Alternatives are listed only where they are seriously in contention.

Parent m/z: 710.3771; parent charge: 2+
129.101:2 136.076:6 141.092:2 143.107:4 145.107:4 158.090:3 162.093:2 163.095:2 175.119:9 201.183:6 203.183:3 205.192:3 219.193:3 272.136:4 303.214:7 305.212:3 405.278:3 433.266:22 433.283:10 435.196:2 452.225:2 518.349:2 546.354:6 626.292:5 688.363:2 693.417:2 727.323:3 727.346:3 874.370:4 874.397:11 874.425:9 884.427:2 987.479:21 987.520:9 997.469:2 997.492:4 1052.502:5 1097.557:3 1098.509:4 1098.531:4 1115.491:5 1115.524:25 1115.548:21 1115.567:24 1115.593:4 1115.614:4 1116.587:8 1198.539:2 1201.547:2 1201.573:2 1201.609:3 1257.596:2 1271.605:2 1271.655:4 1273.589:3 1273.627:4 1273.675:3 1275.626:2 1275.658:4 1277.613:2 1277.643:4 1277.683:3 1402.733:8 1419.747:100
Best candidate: [+304.2054]-QIFTSSYNR
Confidence: 0.99
Also possible: none in contention
Precursor mass error: -4.5 ppm
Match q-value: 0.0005
Protein match: Scavenger receptor cysteine-rich domain-containing protein DMBT1 (DMBT1, A0ABI7X740)
Position in protein: 1667-1675
Species: Felis catus
Order taken from the database: Y7-N8
Explained peaks: 175.119 y1, 452.225 y3, 626.292 y5, 727.346 y6, 874.397 y7, 987.479 y8, 433.266 b1, 546.354 b2, 693.417 b3, 158.090 y1-NH3, 272.136 y2-NH3, 435.196 y3-NH3, 405.278 a1, 1419.747 precursor, 136.076 imm(Y), 305.212 cleaved tag

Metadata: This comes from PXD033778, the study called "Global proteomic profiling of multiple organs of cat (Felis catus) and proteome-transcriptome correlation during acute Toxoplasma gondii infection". The sample derives from Felis catus. Sample details: time: 7 days post-infection. Proteolytic enzyme: trypsin. The data come from TripleTOF 5600.